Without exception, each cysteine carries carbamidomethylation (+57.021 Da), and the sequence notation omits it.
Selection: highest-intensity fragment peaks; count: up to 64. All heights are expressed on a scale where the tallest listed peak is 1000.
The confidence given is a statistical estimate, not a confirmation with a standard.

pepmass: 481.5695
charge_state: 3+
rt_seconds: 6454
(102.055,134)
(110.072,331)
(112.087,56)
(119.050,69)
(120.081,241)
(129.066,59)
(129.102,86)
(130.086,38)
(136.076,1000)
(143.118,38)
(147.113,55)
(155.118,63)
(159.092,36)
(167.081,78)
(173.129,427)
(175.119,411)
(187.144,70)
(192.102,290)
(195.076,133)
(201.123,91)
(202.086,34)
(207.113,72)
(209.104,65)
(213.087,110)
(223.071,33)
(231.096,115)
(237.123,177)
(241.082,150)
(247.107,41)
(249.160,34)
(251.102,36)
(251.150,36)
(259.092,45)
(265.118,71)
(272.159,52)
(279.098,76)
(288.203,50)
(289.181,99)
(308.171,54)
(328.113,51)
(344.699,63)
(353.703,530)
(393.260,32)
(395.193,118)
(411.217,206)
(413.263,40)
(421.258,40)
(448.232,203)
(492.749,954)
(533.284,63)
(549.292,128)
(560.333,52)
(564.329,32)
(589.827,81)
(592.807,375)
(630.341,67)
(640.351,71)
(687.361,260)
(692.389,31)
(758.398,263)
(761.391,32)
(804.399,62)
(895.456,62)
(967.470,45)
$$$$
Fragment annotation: 175.119: y1+ +R; 289.181: y4++ +FVR; 353.703: y5++ +E; 411.217: y6++ +D; 492.749: y7++ +Y; 549.292: y8++ +I; 592.807: y9++ +S; 259.092: b2+ +EE; 413.263: y3-NH3+; 560.333: y4-NH3+; 344.699: y5-H2O++; 804.399: y6-NH3+; 967.470: y7-NH3+; 241.082: b2-H2O+; 328.113: b3-H2O+; 102.055: a1+; 231.096: a2+; 173.129: int(SI-CO); 201.123: int(SI); 251.102: int(YD-CO); 279.098: int(YD); 112.087: imm. R-NH3; 120.081: imm. F; 136.076: imm. Y
Sequence: EESIYDEFVRR 0.99
Calculated mass: 1441.6838 Da | Share of listed intensity explained: 60% | Bond coverage: 7 of 10 | Neutral mass: 1441.687 Da | Stretches of unproven order: F8-R10

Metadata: The specimen is from Homo sapiens. Recorded for this sample: method: Q Exactive, LC-MS/MS. Fragmented using HCD.